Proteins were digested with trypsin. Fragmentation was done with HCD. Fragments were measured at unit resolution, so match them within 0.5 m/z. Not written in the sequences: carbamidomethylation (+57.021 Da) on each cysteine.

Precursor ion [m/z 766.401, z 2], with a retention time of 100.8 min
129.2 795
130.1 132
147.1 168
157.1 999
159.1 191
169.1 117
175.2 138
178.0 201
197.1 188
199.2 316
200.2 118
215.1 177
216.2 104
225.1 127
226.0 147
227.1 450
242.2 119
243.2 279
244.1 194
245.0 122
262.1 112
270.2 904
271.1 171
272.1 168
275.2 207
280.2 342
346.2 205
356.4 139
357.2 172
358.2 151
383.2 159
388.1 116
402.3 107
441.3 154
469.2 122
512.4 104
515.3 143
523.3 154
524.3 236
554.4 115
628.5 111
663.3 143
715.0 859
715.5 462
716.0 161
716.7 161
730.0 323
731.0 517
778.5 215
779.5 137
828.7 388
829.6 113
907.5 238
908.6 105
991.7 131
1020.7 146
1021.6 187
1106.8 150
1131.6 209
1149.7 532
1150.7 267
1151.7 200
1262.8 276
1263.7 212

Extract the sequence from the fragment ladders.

In neutral form, the 2+ precursor at m/z 766.401 has a mass of 1530.787 Da.

In the y series, reading runs from the C-terminus and begins at water plus a proton (19.018):
y1 147.1: +128.1 = K/Q
y2 275.2: +128.1 = K/Q
y? 663.3: +388.1 = an unresolved gap
y? 778.5: +115.2 = D
y? 907.5: +129.0 = E
y? 1020.7: +113.2 = L/I
y? 1149.7: +129.0 = E
MH+ - last y ion: 382.1 = an unresolved gap

b ions in order from the N-terminus, measured from a proton (1.007):
b? 157.1: +156.1 = a gap consistent with R, or G + V
b? 270.2: +113.1 = L/I
b? 383.2: +113.0 = L/I
b? 512.4: +129.2 = E

These singly charged ions give only part of the sequence: <gap 156.1>LLELED<gap 388.1>(K/Q)(K/Q). Read L as L or I.

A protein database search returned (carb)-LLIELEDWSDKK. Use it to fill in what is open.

The gap of 156.1 is (carb)-L, calculated 156.090.
The gap of 388.1 is WSD, calculated 388.138.
The peptide's calculated mass is 1530.793 Da.

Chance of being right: 85%
Peak annotations:
  147.1 y1
  275.2 y2
  663.3 y5
  778.5 y6
  907.5 y7
  1020.7 y8
  1149.7 y9
  157.1 b1
  270.2 b2
  383.2 b3
  512.4 b4
  1131.6 y9-H2O
  129.2 a1
  242.2 a2
  159.1 W immonium
  779.5 y6 13C
  908.6 y7 13C
  1150.7 y9 13C